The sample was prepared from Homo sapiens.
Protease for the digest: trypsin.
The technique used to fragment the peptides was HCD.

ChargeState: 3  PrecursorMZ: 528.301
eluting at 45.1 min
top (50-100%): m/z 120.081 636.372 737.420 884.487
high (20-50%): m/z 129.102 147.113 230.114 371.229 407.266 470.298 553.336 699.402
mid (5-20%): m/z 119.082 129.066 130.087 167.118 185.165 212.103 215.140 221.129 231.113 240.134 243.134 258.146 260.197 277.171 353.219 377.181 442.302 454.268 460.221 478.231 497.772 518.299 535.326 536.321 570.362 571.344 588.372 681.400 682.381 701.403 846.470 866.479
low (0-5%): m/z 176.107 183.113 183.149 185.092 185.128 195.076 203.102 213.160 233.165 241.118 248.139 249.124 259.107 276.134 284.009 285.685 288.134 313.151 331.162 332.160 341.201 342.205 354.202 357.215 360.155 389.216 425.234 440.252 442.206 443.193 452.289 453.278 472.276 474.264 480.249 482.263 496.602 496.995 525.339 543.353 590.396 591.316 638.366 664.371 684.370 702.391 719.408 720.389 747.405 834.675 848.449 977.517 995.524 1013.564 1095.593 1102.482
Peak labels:
147.113	y1
260.197	y2
407.266	y3
535.326	y4
636.372	y5
737.420	y6
884.487	y7
258.146	b2
371.229	b3
470.298	b4
571.344	b5
699.402	b6
846.470	b7
474.264	b8²⁺
129.102	y1-H2O
130.087	y1-NH3
518.299	y4-NH3
719.408	y6-H2O
720.389	y6-NH3
866.479	y7-H2O
995.524	y8-NH3
497.772	y8-H2O²⁺
1095.593	y9-H2O
240.134	b2-H2O
241.118	b2-NH3
353.219	b3-H2O
354.202	b3-NH3
452.289	b4-H2O
553.336	b5-H2O
277.171	b5-H2O²⁺
681.400	b6-H2O
682.381	b6-NH3
341.201	b6-H2O²⁺
442.302	a4
543.353	a5
185.092	int(TT-H2O)
185.165	int(IV-CO)
203.102	int(TT)
212.103	int(TQ-H2O)
213.160	int(IV)
215.140	int(EI-CO)
221.129	int(FT-CO)
230.114	int(TQ)
231.113	int(FT-H2O)
243.134	int(EI)
248.139	int(QF-CO)
249.124	int(FT)
276.134	int(QF)
313.151	int(TTQ-H2O)
331.162	int(TTQ)
342.205	int(EIV)
377.181	int(TQF)
389.216	int(QFL)
478.231	int(TQFT)
120.081	imm F
Call: KEIVTQFTTQFLK, firm
Mods: none
Calculated mass: 1581.8766 Da
Bond coverage: 11 of 12
Precursor neutral mass: 1581.881 Da